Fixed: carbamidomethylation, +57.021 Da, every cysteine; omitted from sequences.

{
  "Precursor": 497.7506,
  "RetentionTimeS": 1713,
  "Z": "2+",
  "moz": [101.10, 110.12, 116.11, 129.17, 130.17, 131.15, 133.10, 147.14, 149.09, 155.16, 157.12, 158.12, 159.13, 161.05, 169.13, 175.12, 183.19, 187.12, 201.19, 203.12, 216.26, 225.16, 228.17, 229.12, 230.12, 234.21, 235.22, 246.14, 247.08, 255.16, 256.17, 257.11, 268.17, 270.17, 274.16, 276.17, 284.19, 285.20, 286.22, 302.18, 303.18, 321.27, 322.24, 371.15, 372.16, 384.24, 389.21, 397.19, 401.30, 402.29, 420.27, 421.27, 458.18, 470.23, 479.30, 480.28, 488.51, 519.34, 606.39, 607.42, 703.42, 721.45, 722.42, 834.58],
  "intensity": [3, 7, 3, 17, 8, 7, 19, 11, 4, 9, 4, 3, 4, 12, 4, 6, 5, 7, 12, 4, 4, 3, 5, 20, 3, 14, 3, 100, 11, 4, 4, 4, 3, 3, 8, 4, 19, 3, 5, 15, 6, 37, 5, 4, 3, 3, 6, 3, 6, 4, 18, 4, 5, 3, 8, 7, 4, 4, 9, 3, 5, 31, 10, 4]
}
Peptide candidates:
1) CIDSVVSSK [very strong, 99%]
PTMs: only the fixed ones; Chemical formula: C40H71N11O16S; Monoisotopic mass: 993.4801 Da; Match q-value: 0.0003; Precursor neutral mass: 993.487 Da
Assigned peaks: {"y1-18": 129.17, "a1": 133.10, "y1": 147.14, "y2-18": 216.26, "y2": 234.21, "a2": 246.14, "b2": 274.16, "y3": 321.27, "b3-18": 371.15, "b3": 389.21, "y4": 420.27, "y4 iso1": 421.27, "b4-18": 458.18, "y5": 519.34, "y6": 606.39, "y6 iso1": 607.42, "y7-18": 703.42, "y7": 721.45, "y7 iso1": 722.42, "y8": 834.58}

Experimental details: Species sampled: Trypanosoma brucei. Proteolytic enzyme: trypsin. The instrument was Orbitrap Fusion Lumos, and the fragmentation method was HCD. Fragment tolerance: 0.5 m/z.